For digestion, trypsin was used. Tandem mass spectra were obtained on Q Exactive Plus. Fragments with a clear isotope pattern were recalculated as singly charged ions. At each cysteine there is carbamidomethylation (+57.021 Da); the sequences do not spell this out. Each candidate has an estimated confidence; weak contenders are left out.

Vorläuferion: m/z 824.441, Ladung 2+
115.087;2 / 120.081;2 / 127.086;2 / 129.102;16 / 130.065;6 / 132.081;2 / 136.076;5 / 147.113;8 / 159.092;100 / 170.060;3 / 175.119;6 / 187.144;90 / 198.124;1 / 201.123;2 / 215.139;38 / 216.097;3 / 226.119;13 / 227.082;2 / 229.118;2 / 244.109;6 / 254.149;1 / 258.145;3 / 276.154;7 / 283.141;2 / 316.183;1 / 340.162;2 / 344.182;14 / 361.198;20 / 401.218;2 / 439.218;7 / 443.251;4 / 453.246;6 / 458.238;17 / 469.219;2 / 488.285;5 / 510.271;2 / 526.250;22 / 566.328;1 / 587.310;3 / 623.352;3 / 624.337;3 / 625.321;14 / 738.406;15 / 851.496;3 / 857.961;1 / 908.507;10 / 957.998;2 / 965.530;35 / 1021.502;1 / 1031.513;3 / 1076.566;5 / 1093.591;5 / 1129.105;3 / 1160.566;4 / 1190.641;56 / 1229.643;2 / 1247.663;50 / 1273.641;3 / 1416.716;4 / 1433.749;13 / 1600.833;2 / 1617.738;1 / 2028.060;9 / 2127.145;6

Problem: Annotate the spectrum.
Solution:
147.11 y1+
276.15 y2+
439.22 y3+
526.25 y4+
625.32 y5+
738.41 y6+
851.50 y7+
908.51 y8+
965.53 y9+
1093.59 y10+
1190.64 y11+
1247.66 y12+
624.34 y12++
1433.75 y13+
215.14 b2+
401.22 b3+
458.24 b4+
129.10 y1-H2O+
258.15 y2-H2O+
1076.57 y10-NH3+
587.31 y11-NH3++
1229.64 y12-H2O+
1416.72 y13-NH3+
187.14 a2+
198.12 internal PQ-CO
226.12 internal PQ
244.11 internal WG
283.14 internal GPQ
340.16 internal GPQG
453.25 internal PQGGI
469.22 internal WGPQ
566.33 internal PQGGII
136.08 imm(Y)
159.09 imm(W)

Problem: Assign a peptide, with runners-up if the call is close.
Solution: TLWGPQGGIIVSYEK (0.99)

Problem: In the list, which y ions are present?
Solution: y1, y2, y3, y4, y5, y6, y7, y8, y9, y10, y11, y12 and y13.